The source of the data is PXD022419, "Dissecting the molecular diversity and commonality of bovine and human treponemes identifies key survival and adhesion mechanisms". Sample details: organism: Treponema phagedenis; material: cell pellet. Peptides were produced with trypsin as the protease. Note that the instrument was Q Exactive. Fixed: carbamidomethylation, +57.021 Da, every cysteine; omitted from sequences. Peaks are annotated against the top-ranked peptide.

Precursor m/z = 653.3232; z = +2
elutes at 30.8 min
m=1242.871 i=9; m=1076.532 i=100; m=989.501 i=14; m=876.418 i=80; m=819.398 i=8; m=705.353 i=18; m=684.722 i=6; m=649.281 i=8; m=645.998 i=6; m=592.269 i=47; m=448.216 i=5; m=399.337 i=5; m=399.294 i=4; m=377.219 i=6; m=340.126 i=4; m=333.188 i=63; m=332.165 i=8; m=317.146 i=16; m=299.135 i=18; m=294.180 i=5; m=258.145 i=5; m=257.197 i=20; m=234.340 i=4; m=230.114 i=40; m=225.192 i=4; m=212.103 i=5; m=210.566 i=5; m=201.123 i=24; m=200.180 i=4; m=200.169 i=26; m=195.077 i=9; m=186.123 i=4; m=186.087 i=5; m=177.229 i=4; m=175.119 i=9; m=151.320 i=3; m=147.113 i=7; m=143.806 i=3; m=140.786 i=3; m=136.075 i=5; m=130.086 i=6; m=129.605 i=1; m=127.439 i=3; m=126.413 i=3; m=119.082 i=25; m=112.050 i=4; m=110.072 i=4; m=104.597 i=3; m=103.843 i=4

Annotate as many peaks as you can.
175.119 -> y(1), 333.188 -> y(3), 448.216 -> y(4), 592.269 -> y(6), 705.353 -> y(7), 819.398 -> y(8), 876.418 -> y(9), 989.501 -> y(10), 1076.532 -> y(11), 230.114 -> b(2), 317.146 -> b(3), 212.103 -> b(2)-H2O, 299.135 -> b(3)-H2O, 201.123 -> internal SL, 258.145 -> internal SLG

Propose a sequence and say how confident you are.
TQSLGNIGSN(deam)SAR
Confidence: confident, 99%
Other candidates: n/a